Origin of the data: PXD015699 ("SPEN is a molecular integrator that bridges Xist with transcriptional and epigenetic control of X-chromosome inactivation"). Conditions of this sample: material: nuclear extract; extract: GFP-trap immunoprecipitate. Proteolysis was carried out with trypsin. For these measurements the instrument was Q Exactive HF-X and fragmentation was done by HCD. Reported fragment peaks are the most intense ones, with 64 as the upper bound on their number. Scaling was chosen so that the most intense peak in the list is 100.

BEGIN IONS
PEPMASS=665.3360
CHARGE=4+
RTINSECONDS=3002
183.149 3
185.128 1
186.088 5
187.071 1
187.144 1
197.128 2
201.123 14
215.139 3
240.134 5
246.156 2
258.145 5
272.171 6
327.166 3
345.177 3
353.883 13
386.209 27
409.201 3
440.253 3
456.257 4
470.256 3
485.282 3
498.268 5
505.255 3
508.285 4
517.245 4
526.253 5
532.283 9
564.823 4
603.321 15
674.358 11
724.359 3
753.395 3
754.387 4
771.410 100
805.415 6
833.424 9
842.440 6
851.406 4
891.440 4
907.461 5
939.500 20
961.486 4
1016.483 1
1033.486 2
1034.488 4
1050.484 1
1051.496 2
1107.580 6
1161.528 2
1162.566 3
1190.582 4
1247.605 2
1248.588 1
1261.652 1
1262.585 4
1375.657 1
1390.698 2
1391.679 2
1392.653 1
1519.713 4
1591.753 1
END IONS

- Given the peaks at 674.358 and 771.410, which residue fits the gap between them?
  The residue mass of proline (P) is 97.053, which matches the gap of 97.052.

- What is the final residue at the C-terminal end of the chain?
  The residue is arginine (R).

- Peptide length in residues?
  The peptide is 28 residues long.

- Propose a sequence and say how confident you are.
  SLGSLTSLHPNPGEGSGQPAPAAGTQAR (prob. 99%)

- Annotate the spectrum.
    771.410 y(8)
  386.209 y(8)++
  939.500 y(10)
  603.321 y(6)
  201.123 b(2)
  674.358 y(7)
  532.283 y(5)
  1107.580 b(11)
  842.440 y(9)
  240.134 b(3)-H2O
  186.088 internal GQ
  258.145 b(3)
  851.406 b(18)-H2O++
  754.387 y(8)-NH3
  327.166 b(4)-H2O
  440.253 b(5)-H2O
  470.256 y(10)++
  345.177 b(4)
  724.359 b(15)++
  215.139 internal LT
  753.395 y(8)-H2O
  1390.698 b(14)
  197.128 internal LT-H2O
  246.156 y(2)
  1261.652 b(13)
  187.144 internal LT-CO
  187.071 internal GE

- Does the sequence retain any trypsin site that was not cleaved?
  No.

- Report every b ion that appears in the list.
  b2, b3, b4, b11, b13, b14 and b15.

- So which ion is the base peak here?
  It is y(8) at m/z 771.410: the last 8 residues (PAAGTQAR), charge 1+.

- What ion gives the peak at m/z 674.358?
  m/z 674.358 corresponds to y(7), i.e. the last 7 residues (AAGTQAR), charge 1+.